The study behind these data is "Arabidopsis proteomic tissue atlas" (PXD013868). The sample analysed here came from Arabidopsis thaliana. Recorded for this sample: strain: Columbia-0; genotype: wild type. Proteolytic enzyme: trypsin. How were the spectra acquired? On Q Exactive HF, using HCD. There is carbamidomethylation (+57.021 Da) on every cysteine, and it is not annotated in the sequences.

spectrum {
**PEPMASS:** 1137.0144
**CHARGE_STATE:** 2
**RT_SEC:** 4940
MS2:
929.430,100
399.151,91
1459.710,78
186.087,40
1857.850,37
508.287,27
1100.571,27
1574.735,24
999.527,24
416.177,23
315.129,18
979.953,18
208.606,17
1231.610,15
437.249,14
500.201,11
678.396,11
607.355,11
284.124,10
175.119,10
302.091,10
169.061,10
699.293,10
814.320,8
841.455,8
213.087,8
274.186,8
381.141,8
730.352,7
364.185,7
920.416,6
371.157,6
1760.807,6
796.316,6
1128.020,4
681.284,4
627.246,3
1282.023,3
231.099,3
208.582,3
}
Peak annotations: 175.12 -> y1+ | 274.19 -> y2+ | 437.25 -> y3+ | 508.29 -> y4+ | 607.36 -> y5+ | 678.40 -> y6+ | 841.46 -> y7+ | 999.53 -> y9+ | 1100.57 -> y10+ | 1231.61 -> y11+ | 1459.71 -> y13+ | 730.35 -> y13++ | 1574.74 -> y14+ | 1760.81 -> y16+ | 1857.85 -> y17+ | 929.43 -> y17++ | 979.95 -> y18++ | 186.09 -> b2+ | 315.13 -> b3+ | 416.18 -> b4+ | 699.29 -> b7+ | 814.32 -> b8+ | 920.42 -> y17-H2O++ | 169.06 -> b2-NH3+ | 399.15 -> b4-NH3+ | 681.28 -> b7-H2O+ | 796.32 -> b8-H2O+ | 1128.02 -> precursor-H2O++ | 213.09 -> internal-DP | 231.10 -> internal-ET | 284.12 -> internal-PGE | 627.25 -> internal-PGEDPM
Shortlist:
1) GQETPGEDPMMTGTYAVAYVR - 99%
PTMs: none; Formula: C97H149N25O34S2; Mass error: +0.1 ppm; Backbone bonds with an ion: 16 of 20; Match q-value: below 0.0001; Measured neutral mass: 2272.014 Da; Order not fixed by the main ion series: G1-Q2, G6-E7, P9-M10, G13-T14